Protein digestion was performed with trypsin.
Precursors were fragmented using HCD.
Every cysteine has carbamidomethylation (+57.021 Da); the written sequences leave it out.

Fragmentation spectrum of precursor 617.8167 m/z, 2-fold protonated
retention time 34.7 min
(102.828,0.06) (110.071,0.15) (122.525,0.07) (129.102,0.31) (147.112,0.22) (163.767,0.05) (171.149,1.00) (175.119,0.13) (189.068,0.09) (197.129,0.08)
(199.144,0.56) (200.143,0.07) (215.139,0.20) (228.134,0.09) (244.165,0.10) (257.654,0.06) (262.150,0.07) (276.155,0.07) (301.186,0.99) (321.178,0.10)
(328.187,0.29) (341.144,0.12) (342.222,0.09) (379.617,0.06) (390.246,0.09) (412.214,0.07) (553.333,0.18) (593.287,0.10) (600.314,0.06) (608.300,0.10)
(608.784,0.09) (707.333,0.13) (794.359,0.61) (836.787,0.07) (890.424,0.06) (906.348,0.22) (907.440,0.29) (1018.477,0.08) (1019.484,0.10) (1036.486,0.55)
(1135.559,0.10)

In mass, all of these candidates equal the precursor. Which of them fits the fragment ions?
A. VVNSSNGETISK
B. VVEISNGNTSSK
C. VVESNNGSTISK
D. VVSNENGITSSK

Option B. Counting the matched b and y ions gives 4 for A, 10 for B, 6 for C and 5 for D.

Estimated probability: 0.99
Peak annotations:
147.112  y1 +K
321.178  y3 +SS
593.287  y6 +GNT
707.333  y7 +N
794.359  y8 +S
907.440  y9 +I
1036.486  y10 +E
1135.559  y11 +V
199.144  b2 +VV
328.187  b3 +E
129.102  y1-H2O
890.424  y9-NH3
1018.477  y10-H2O
171.149  a2
1019.484  y10-H2O iso1